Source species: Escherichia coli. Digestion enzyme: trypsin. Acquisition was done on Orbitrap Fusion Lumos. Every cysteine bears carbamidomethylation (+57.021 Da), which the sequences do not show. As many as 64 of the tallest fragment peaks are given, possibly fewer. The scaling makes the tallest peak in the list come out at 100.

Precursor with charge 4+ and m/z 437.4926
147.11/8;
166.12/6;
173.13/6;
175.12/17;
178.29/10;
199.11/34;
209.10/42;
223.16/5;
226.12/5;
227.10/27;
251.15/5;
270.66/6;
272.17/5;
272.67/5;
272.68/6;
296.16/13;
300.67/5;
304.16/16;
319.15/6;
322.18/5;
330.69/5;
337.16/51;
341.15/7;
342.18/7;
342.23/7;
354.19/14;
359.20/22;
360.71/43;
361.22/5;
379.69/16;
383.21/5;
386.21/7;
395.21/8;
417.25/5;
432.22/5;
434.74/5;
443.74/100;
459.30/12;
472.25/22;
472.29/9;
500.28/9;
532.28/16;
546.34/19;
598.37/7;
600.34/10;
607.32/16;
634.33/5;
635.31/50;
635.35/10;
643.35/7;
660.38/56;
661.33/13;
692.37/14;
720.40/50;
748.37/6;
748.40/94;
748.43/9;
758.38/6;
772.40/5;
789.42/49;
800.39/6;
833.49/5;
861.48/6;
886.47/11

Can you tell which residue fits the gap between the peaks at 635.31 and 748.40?
Here the gap is 113.09, a match for leucine or isoleucine (L/I) with its residue mass of 113.08.

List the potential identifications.
SLRDYLLPENSGVRK, 0.99

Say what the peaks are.
m/z 147.11: y1
m/z 173.13: a2
m/z 199.11: int. PE-CO
m/z 227.10: int. PE
m/z 296.16: y8^3
m/z 322.18: y6-NH3^2
m/z 330.69: y6^2
m/z 341.15: int. PEN
m/z 386.21: y7-H2O^2
m/z 395.21: y7^2
m/z 434.74: y8-H2O^2
m/z 443.74: y8^2
m/z 459.30: y4
m/z 472.25: b4
m/z 500.28: y9^2
m/z 546.34: y5
m/z 607.32: a5
m/z 635.31: b5
m/z 643.35: y6-NH3
m/z 660.38: y6
m/z 720.40: a6
m/z 748.40: b6
m/z 772.40: y7-NH3
m/z 789.42: y7
m/z 833.49: a7
m/z 861.48: b7
m/z 886.47: y8

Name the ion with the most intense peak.
m/z 443.74 is y8^2: the last 8 residues (PENSGVRK), charge 2+.

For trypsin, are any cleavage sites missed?
Cleavage was missed after R3 and R14, for a total of 2.